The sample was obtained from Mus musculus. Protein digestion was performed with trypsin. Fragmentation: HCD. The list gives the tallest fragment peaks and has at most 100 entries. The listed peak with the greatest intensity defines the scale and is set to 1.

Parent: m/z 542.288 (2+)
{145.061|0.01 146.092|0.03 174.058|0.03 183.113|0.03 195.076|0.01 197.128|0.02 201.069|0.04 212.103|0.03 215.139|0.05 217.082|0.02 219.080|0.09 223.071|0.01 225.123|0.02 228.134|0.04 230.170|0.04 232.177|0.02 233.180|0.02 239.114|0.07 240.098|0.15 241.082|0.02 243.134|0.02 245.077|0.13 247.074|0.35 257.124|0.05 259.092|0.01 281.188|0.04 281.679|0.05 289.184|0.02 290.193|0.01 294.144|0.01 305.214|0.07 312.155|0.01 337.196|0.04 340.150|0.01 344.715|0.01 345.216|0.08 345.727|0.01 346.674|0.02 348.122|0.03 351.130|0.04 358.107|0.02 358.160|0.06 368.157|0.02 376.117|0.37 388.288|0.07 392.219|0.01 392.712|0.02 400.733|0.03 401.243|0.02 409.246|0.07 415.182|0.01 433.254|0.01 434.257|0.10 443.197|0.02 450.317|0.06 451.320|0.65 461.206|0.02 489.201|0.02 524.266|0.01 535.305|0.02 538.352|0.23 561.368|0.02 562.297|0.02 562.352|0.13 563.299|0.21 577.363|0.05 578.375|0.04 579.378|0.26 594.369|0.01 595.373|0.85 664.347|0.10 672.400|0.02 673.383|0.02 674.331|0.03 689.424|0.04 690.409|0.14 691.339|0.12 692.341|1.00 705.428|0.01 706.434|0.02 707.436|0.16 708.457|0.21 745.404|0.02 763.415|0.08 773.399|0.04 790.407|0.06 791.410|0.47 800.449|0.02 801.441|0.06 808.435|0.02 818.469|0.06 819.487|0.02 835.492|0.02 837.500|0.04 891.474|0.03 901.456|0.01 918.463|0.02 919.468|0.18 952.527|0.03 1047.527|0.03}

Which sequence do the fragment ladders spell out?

At charge 2+, a precursor m/z of 542.288 gives a neutral mass of 1082.561 Da.

Starting from water plus a proton (19.018), the y series reads from the C-terminus:
y1 451.320: +432.302 = K(+304.21)
y2 538.352: +87.032 = S
y3 595.373: +57.021 = G
y4 708.457: +113.084 = L/I
y5 837.500: +129.043 = E
y6 952.527: +115.027 = D
Subtract the last y ion from the whole peptide (MH+): 131.04 = M

b series from the N-terminal end, starting value H+ (1.007):
b2 247.074: +246.067 = a gap (could be D + M, in either order)
b3 376.117: +129.043 = E
b4 489.201: +113.084 = L/I
Taking water and the last b ion from MH+ leaves 576.36 = a gap that this step does not resolve

The assignment is MDELGSK[+304.2071], and calculation gives its mass as 1082.560 Da. The steps do not tell L from I, so the letters chosen there are not shown by the ladders.

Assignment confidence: confident, 99%
Fragment assignments: 219.080 = a2 | 247.074 = b2 | 305.214 = cleaved tag | 340.150 = DEL-H2O internal | 345.727 = y4-H2O++ | 348.122 = a3 | 358.107 = b3-H2O | 358.160 = DEL internal | 376.117 = b3 | 415.182 = DELG internal | 451.320 = y1 | 461.206 = a4 | 489.201 = b4 | 538.352 = y2 | 577.363 = y3-H2O | 595.373 = y3 | 708.457 = y4 | 819.487 = y5-H2O | 837.500 = y5 | 952.527 = y6